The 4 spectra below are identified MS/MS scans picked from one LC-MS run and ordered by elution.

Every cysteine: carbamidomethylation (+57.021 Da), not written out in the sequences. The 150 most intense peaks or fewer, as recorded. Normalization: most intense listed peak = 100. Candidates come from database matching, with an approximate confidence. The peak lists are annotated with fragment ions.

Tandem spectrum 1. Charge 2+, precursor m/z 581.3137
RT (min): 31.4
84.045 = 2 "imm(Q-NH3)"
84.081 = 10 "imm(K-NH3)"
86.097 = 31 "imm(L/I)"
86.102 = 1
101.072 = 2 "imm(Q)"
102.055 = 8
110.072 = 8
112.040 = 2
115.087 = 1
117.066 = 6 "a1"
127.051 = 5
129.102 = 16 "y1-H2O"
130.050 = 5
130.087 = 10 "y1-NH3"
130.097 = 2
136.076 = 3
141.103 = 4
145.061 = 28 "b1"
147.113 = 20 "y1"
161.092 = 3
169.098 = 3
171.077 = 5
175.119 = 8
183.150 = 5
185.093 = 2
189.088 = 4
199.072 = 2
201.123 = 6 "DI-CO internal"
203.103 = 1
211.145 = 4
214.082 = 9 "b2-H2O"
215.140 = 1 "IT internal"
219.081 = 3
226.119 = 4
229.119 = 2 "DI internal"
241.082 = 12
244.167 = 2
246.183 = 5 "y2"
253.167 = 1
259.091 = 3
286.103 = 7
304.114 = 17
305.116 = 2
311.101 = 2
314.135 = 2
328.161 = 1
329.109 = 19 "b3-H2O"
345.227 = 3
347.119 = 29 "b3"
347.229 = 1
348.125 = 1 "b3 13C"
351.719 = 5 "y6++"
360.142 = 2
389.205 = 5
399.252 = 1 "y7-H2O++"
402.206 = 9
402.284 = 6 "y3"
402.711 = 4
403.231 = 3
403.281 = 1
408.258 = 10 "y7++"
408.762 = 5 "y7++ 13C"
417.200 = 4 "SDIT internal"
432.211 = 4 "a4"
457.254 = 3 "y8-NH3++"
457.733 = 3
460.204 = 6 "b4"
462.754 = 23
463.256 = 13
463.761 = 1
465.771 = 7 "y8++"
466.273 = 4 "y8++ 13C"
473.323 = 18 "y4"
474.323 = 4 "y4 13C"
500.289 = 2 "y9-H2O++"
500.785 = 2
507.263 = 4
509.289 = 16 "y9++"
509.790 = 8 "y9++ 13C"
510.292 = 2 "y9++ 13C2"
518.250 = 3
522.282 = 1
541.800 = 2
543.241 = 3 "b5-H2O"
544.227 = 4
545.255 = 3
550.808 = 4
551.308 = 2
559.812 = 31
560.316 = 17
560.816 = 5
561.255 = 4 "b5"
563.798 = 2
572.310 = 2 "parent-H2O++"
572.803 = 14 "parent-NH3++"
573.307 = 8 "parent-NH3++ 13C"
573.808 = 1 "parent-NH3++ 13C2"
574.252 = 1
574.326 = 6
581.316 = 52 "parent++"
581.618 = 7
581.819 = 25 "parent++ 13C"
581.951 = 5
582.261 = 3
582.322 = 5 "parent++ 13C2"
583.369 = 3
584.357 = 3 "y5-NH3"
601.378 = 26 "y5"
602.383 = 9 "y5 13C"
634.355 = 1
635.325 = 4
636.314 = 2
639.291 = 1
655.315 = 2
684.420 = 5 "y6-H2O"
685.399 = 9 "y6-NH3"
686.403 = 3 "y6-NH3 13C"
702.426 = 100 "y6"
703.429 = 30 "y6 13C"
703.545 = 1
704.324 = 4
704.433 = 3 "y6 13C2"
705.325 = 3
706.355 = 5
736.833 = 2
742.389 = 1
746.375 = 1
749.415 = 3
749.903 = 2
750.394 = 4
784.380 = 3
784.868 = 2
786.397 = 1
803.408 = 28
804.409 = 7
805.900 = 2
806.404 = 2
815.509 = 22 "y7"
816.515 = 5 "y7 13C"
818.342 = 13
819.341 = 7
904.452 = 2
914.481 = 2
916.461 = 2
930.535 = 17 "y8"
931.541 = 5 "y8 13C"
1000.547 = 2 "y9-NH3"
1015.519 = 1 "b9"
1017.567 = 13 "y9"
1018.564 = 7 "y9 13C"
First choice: [Carbamyl]-TSDITQARVK
Estimated probability: 99%
Intensity explained: 62%
Residues the ladder does not order: none

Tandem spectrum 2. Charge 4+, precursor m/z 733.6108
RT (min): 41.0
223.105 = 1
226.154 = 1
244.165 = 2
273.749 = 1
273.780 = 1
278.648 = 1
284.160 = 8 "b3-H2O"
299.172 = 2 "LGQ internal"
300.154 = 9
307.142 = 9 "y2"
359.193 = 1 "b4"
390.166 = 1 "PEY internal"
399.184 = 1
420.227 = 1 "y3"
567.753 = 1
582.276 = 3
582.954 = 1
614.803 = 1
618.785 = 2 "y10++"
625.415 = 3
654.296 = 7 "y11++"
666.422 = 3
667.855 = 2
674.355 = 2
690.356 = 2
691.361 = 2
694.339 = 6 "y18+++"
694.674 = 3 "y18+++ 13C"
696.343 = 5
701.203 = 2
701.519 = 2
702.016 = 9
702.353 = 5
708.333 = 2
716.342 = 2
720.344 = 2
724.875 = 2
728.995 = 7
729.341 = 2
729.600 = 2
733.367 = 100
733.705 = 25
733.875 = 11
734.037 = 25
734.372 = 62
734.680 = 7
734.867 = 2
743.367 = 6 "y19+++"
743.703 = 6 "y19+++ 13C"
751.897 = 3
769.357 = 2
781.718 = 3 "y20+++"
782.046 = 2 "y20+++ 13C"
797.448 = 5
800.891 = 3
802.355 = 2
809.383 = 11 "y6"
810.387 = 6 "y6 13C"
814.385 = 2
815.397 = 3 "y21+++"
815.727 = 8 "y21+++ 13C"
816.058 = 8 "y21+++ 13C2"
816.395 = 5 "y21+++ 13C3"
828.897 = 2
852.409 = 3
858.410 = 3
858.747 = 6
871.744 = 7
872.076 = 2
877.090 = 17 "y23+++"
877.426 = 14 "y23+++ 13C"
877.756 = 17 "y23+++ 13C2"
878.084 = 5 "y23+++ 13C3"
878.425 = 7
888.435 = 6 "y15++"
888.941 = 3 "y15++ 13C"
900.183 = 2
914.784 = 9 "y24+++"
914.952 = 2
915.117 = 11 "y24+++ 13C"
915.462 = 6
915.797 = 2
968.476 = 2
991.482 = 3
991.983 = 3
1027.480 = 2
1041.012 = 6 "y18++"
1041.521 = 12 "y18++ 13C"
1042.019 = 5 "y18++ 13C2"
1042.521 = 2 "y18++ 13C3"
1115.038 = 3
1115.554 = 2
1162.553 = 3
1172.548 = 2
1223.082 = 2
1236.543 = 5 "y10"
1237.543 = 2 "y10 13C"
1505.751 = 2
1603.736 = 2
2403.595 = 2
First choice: STLGQTDFPAHSRKPAPSNEPEYLCK isolated at M+1
Estimated probability: 90%
Intensity explained: 35%
Residues the ladder does not order: S1-T2, P9-H11, S12-P15, P17-E20, P21-Y23, C25-K26

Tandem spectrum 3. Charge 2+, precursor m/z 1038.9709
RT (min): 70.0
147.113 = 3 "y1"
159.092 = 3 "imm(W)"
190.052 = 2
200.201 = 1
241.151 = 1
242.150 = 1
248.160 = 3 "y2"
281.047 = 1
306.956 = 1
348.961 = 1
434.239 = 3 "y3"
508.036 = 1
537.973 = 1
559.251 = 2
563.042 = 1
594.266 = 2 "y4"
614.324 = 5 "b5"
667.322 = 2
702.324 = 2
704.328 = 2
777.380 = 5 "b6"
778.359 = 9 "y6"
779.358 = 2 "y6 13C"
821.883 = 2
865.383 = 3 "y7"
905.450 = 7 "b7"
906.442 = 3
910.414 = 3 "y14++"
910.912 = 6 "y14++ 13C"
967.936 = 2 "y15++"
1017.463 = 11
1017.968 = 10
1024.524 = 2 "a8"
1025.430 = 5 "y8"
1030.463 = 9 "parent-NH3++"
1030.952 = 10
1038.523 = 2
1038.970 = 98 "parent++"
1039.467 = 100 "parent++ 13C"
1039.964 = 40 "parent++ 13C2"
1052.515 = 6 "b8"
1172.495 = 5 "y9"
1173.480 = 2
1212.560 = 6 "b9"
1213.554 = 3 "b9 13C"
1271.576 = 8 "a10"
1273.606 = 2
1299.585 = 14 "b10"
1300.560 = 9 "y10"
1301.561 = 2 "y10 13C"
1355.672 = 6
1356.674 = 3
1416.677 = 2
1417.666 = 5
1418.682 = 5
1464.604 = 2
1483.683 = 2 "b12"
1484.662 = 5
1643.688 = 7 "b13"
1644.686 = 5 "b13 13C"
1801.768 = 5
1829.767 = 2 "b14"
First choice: [Carbamyl]-VDRTVYQFCSPSCWTK
Estimated probability: 99%
Intensity explained: 80%
Residues the ladder does not order: R3-V5, P11-S12

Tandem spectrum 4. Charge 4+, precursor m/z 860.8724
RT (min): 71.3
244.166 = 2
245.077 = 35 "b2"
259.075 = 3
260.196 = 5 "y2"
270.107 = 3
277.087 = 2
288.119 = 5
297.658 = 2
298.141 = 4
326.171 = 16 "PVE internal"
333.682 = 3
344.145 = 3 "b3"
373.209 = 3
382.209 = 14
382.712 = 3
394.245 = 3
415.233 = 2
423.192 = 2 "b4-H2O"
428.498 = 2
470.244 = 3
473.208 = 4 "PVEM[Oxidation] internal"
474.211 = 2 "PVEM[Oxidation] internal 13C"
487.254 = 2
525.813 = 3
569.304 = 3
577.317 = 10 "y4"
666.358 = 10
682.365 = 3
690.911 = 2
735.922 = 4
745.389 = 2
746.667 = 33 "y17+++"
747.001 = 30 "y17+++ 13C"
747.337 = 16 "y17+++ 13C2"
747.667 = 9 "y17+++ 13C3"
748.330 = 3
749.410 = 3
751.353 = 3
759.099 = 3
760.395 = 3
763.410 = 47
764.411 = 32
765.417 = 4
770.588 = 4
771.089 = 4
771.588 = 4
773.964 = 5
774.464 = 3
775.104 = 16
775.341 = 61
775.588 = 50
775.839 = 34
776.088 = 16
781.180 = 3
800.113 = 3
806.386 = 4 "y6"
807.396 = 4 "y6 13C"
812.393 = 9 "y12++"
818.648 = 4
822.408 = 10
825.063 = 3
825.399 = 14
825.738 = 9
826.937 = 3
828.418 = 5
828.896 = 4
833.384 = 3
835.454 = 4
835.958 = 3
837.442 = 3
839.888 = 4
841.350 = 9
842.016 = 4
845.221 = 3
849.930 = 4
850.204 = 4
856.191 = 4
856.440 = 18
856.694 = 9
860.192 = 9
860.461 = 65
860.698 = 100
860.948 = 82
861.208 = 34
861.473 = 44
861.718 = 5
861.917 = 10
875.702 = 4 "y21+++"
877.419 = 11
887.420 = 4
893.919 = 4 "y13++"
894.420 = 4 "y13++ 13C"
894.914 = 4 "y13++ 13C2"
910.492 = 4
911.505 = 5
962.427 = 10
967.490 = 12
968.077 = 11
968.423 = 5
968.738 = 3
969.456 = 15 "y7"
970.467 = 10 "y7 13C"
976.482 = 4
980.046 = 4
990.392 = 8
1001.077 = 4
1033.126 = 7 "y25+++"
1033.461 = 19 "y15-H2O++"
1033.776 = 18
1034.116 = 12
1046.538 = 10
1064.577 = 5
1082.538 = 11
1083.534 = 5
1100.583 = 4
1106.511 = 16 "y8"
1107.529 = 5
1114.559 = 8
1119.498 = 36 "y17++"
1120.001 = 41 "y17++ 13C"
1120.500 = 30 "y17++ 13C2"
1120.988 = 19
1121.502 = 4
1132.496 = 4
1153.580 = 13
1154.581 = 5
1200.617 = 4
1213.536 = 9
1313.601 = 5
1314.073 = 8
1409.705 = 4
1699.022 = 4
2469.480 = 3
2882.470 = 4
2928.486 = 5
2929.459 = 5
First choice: EDVPVEM[Oxidation]SNGEPGCHYFEQLHYNDMWLK
Estimated probability: 90%
Intensity explained: 25%
Residues the ladder does not order: E1-D2, P4-M7, S8-E11, P12-H15, F17-L20, N23-D24, M25-W26, L27-K28

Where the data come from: The biological source of the sample is Homo sapiens. Recorded for this sample: strain: U2OS; treatment: untreated; time: 0 h; extract: His10-SUMO-2 conjugate purification (denaturing). Peptides were produced with trypsin as the protease. Fragmentation = HCD.